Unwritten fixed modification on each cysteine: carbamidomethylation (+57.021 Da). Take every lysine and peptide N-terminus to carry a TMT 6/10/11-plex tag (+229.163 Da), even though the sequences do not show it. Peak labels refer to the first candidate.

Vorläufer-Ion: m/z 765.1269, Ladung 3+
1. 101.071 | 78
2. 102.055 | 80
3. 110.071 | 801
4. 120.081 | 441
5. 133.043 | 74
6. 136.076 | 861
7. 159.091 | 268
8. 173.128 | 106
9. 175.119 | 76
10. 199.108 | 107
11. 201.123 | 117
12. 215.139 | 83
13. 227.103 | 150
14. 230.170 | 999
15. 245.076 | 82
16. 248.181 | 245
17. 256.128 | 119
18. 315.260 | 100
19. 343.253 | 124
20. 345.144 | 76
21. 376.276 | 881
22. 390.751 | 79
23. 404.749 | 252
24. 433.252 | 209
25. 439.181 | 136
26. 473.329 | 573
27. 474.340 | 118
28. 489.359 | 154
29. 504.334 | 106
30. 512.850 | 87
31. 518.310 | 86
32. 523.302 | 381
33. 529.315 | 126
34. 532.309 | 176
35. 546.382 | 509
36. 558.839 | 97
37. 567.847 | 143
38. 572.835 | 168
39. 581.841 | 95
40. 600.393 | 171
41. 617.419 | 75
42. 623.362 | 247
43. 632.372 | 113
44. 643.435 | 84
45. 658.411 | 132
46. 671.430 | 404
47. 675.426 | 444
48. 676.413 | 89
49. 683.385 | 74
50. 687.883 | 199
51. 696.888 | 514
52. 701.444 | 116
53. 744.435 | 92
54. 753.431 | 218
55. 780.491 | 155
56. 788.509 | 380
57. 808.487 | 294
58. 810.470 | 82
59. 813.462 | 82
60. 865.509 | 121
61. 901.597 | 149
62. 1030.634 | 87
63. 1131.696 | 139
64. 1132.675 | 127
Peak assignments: immonium E = 102.06 | immonium H = 110.07 | internal SL-CO = 173.13 | internal PT = 199.11 | internal SL = 201.12 | cleaved tag = 230.17 | internal GPT = 256.13 | a1 = 315.26 | b1 = 343.25 | y1 = 376.28 | b6(2+) = 404.75 | y2 = 489.36 | b9-H2O(2+) = 523.30 | b9(2+) = 532.31 | y3 = 546.38 | b10-H2O(2+) = 572.84 | b10(2+) = 581.84 | b4 = 600.39 | b11-H2O(2+) = 623.36 | b11(2+) = 632.37 | a5 = 643.44 | b5 = 671.43 | y4 = 675.43 | b12-H2O(2+) = 687.88 | b12(2+) = 696.89 | b13(2+) = 753.43 | a6 = 780.49 | y5 = 788.51 | b6 = 808.49 | b7 = 865.51 | y6 = 901.60 | y7 = 1030.63
Top hit: LSLGAHGPTVTEILEGLK
Match confidence: near certain
Mods: only the fixed ones | Formula: C98[13C]8H179N23[15N]2O30 | Error: +5.7 ppm | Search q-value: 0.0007 | Measured neutral mass: 2292.359 Da | Specificity: one end was not made by the enzyme | Residues the ladder does not order: S2-G4, P8-T9

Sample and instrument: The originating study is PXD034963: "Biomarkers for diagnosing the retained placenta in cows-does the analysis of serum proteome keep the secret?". Sample: Bos taurus. For digestion, trypsin was used. The instrument used was Q Exactive.